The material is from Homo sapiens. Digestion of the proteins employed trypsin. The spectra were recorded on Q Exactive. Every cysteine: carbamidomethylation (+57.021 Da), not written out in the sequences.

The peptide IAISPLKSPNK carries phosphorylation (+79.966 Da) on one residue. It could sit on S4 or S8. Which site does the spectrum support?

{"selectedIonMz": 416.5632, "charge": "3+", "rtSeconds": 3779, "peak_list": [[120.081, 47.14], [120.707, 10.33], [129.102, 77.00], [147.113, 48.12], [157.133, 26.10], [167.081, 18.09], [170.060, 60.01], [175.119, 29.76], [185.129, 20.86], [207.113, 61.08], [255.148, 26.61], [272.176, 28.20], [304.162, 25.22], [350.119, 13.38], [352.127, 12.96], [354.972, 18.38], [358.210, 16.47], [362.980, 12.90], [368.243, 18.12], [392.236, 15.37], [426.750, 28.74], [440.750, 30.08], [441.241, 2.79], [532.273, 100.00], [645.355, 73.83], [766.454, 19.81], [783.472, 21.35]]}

A modification at S4 accounts for y7²⁺ at 392.236 and y7 at 783.472, whereas one at S8 does not. The modification is placed on S4, which gives IAIS[+79.9663]PLKSPNK.

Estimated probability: 95%
Identified fragments: 532.273: y9²⁺, 129.102: y1-H2O, 147.113: y1, 426.750: y8-H3PO4²⁺, 157.133: a2, 783.472: y7, 185.129: b2, 766.454: y7-NH3, 358.210: y3, 392.236: y7²⁺, 352.127: internal-AIS[+79.9663]